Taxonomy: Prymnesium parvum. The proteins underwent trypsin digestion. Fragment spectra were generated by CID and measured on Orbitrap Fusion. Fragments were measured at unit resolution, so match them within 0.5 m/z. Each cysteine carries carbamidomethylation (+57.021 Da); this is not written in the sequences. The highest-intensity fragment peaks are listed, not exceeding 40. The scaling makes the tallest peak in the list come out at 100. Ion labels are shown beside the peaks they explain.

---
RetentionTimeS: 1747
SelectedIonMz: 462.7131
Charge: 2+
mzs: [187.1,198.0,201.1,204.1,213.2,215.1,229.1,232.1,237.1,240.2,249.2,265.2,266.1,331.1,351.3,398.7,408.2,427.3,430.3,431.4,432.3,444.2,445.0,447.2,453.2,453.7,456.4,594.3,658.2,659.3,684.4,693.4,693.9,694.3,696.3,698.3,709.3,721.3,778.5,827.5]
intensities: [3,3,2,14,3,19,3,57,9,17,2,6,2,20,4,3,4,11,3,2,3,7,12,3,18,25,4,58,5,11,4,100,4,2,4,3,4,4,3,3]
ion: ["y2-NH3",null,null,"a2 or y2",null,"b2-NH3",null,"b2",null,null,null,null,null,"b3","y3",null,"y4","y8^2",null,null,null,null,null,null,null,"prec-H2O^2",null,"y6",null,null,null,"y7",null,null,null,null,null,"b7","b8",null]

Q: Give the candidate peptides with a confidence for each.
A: ACVEGGFGK
Confidence: 0.99

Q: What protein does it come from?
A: Chalcone isomerase domain-containing protein (AB1Y20_022350, A0AB34JJA0), residues 81 to 89.